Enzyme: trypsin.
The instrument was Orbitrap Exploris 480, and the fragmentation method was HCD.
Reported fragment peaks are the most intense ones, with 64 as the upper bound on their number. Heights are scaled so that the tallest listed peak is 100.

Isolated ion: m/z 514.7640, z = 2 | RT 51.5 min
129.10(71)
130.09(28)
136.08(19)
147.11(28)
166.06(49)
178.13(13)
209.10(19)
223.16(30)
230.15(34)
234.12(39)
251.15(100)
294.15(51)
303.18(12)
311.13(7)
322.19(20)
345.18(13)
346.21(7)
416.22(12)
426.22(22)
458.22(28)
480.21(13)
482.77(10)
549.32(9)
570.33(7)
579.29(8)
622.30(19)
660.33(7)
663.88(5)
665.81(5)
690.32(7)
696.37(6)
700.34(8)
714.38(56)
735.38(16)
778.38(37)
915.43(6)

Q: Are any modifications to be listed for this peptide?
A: Yes. Present: oxidation on M8.

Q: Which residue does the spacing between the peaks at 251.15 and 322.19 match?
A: Gap: 71.04 | Match: alanine (A) | Residue mass: 71.04

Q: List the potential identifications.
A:
1. LHAQVADM[+15.9949]K (99%)

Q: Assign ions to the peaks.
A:
251.15,b2
129.10,y1-H2O
714.38,y7-CH4SO
294.15,y2
778.38,y7
230.15,y2-CH4SO
223.16,a2
130.09,y1-NH3
147.11,y1
458.22,y8^2
426.22,y8-CH4SO^2
322.19,b3
209.10,internal HA
735.38,b7
345.18,y3-CH4SO
480.21,y4
416.22,y4-CH4SO
482.77,p-CH4SO^2
549.32,b5
579.29,y5
690.32,y6-NH3
915.43,y8

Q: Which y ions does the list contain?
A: y1, y2, y4, y5, y7 and y8.

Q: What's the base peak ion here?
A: m/z 251.15 is identified as b2, representing the first 2 residues (LH), charge 1+.

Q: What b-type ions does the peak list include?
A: b2, b3, b5 and b7.